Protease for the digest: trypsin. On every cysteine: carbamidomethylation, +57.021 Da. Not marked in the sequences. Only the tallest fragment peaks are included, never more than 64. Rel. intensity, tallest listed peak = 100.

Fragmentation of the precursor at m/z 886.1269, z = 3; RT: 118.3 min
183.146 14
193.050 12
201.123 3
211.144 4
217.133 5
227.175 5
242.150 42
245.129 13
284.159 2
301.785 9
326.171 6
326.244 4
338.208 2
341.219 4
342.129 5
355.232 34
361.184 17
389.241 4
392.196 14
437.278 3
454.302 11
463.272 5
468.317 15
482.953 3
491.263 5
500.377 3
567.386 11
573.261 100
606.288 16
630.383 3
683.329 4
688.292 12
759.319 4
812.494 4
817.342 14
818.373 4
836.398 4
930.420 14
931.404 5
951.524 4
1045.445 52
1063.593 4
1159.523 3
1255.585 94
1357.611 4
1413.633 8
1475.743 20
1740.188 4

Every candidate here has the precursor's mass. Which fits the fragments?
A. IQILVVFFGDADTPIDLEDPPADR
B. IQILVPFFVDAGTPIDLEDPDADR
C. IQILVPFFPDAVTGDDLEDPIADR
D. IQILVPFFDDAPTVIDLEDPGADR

Candidate B. Matched ions (b and y): 5 for A, 12 for B, 5 for C and 6 for D.

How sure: fairly high
Annotation: 573.261 y5 | 1255.585 y11 | 1045.445 y9 | 242.150 b2 | 355.232 b3 | 361.184 y3 | 606.288 internal PFFVD | 468.317 b4 | 930.420 y8 | 392.196 internal PFF | 817.342 y7 | 245.129 internal PF | 688.292 y6 | 567.386 b5 | 454.302 internal QILV | 1413.633 y13 | 326.171 internal PID | 491.263 internal VPFF | 217.133 internal PF-CO | 227.175 internal IL | 342.129 internal EDP | 683.329 internal PIDLED | 326.244 internal ILV | 211.144 internal PI | 338.208 b3-NH3